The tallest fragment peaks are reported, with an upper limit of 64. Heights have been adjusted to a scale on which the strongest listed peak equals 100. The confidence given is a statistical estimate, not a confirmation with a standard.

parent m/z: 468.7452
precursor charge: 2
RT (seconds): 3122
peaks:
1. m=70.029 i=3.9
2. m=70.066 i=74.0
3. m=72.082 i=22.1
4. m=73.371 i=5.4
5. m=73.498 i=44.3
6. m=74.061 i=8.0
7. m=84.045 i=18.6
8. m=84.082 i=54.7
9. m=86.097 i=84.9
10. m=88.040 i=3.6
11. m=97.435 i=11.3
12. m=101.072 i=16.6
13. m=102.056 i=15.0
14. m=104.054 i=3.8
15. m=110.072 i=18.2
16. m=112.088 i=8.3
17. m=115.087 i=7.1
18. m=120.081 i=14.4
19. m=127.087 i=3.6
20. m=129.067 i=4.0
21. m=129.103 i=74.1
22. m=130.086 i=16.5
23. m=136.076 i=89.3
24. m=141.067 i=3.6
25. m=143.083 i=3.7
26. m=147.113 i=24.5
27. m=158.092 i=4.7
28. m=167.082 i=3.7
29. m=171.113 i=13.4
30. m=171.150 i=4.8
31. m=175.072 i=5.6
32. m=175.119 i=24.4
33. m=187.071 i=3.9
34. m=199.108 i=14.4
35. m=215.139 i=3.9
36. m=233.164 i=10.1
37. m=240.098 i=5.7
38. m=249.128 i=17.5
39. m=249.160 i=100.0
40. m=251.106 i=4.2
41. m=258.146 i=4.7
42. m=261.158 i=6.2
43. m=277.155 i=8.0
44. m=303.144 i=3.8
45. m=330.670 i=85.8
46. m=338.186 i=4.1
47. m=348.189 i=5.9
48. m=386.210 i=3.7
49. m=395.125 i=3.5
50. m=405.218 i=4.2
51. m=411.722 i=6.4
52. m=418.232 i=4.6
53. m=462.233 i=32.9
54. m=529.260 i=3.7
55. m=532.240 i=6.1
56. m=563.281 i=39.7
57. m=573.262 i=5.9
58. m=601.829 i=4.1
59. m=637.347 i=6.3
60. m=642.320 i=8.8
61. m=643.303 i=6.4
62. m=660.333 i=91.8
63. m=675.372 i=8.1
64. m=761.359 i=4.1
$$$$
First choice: YIPTGGSNK, probability 99%
Mods: none
Monoisotopic mass: 935.4712 Da
Error: +4.9 ppm
Bond coverage: 6 of 8
Neutral mass: 935.476 Da
Order not fixed by the main ion series: Y1-I2
Peak labels: 249.16 [a2+], 660.33 [y7+], 136.08 [Imm-Y], 330.67 [y7++], 86.10 [Imm-L/I], 129.10 [y1-H2O+], 70.07 [Imm-P], 84.08 [Imm-K-NH3], 563.28 [y6+], 462.23 [y5+], 147.11 [y1+], 130.09 [y1-NH3+], 199.11 [int. PT], 171.11 [int. PT-CO], 642.32 [y7-H2O+], 277.16 [b2+], 74.06 [Imm-T], 643.30 [y7-NH3+], 261.16 [y2+], 348.19 [y3+]

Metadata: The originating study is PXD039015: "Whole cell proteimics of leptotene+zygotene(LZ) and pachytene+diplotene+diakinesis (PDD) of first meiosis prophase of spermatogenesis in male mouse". Taxon: Mus musculus. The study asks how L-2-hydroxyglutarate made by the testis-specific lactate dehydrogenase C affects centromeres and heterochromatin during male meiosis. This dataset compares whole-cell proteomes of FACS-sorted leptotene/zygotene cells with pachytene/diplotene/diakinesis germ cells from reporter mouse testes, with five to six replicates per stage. The enzyme used for digestion was trypsin. Instrument used: Q Exactive Plus. Fragmentation used: HCD.